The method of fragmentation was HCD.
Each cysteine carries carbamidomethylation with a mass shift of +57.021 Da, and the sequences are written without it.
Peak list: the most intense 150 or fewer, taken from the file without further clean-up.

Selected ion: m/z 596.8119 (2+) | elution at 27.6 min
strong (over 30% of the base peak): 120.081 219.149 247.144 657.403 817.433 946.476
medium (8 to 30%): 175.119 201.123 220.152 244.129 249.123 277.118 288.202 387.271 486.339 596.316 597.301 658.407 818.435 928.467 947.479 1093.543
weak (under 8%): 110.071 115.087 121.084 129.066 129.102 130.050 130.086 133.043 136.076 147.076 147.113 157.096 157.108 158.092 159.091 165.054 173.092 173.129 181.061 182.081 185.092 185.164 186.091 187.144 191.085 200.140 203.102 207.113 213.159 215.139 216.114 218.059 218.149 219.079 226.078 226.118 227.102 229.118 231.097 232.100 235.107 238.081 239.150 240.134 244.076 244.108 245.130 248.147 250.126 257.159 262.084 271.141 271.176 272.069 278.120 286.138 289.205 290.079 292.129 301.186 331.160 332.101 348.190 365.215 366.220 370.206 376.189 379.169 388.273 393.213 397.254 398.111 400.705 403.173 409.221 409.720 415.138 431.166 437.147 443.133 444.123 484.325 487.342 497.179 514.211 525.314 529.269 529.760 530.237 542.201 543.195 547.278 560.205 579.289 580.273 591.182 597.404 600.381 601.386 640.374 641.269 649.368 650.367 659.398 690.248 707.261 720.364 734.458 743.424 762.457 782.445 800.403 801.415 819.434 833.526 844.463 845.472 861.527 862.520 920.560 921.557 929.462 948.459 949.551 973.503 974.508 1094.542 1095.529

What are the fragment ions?
  120.081 immonium F
  121.084 immonium F 13C
  133.043 immonium C(cam)
  157.108 y1-H2O
  158.092 y1-NH3
  175.119 y1
  185.164 int. VL-CO
  213.159 int. VL
  218.059 int. CG
  219.149 a2
  220.152 a2 13C
  247.144 b2
  248.147 b2 13C
  249.123 int. FE-CO
  250.126 int. FE-CO 13C
  262.084 int. EC-CO
  271.141 int. GNV
  271.176 y2-NH3
  272.069 int. EC-H2O
  277.118 int. FE
  278.120 int. FE 13C
  288.202 y2
  289.205 y2 13C
  290.079 int. EC
  332.101 int. CGN
  348.190 a3
  370.206 int. GNVV
  376.189 b3
  387.271 y3
  388.273 y3 13C
  400.705 y7-NH3²⁺
  409.221 y7²⁺
  409.720 y7²⁺ 13C
  437.147 int. FEC
  486.339 y4
  487.342 y4 13C
  547.278 y9²⁺
  600.381 y5
  601.386 y5 13C
  640.374 y6-NH3
  657.403 y6
  658.407 y6 13C
  690.248 b6-NH3
  800.403 y7-NH3
  817.433 y7
  818.435 y7 13C
  819.434 y7 13C2
  928.467 y8-H2O
  929.462 y8-H2O 13C
  946.476 y8
  947.479 y8 13C
  1093.543 y9
  1094.542 y9 13C

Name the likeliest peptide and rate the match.
VFECGNVVLR - 0.99

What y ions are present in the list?
y1, y2, y3, y4, y5, y6, y7, y8 and y9.

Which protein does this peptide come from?
Hepatitis A virus cellular receptor 2 (HAVCR2, Q8TDQ0), residues 60 to 69.

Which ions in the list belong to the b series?
b2 and b3.